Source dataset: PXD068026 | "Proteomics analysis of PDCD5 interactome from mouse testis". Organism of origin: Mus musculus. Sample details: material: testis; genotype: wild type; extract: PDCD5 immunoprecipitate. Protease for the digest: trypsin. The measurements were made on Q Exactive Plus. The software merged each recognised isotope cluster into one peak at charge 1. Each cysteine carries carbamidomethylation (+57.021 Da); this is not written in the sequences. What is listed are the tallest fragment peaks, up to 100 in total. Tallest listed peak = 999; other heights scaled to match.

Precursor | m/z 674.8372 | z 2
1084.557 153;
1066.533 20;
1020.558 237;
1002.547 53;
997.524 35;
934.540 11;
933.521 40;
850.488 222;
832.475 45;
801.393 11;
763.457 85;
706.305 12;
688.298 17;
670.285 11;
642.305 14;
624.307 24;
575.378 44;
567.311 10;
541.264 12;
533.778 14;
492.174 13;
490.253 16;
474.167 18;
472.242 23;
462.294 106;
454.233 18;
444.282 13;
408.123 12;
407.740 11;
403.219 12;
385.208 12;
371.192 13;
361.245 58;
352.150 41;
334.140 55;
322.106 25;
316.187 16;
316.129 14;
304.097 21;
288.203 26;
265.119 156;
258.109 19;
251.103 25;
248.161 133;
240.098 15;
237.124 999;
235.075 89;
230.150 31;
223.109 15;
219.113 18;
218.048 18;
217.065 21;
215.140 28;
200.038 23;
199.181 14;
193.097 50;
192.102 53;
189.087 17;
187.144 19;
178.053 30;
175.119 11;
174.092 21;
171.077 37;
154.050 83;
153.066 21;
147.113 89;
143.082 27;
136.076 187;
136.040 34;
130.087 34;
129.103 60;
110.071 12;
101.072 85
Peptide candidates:
  TYSM[Oxidation]SSTLTLTK - 0.99
Elemental formula: C57H97N13O22S; Precursor error: +0.5 ppm; Share of listed intensity explained: 78%; Bonds covered: 9 of 11; Neutral mass: 1347.660 Da; Cleavage: one end was not made by the enzyme; Order taken from the database: T1-Y2, S6-T7
Ion assignments:
  147.113 y1
  248.161 y2
  361.245 y3
  462.294 y4
  575.378 y5
  763.457 y7
  850.488 y8
  997.524 y9
  1084.557 y10
  265.119 b2
  352.150 b3
  129.103 y1-H2O
  130.087 y1-NH3
  230.150 y2-H2O
  444.282 y4-H2O
  832.475 y8-H2O
  933.521 y9-CH4SO
  1020.558 y10-CH4SO
  533.778 y10-H2O^2+
  334.140 b3-H2O
  237.124 a2
  171.077 internal ST-H2O
  187.144 internal TL-CO
  189.087 internal ST
  215.140 internal TL
  217.065 internal SM[Oxidation]-H2O
  223.109 internal YS-CO
  235.075 internal SM[Oxidation]
  251.103 internal YS
  304.097 internal SM[Oxidation]S-H2O
  316.187 internal TLT
  322.106 internal SM[Oxidation]S
  403.219 internal STLT
  136.076 immonium Y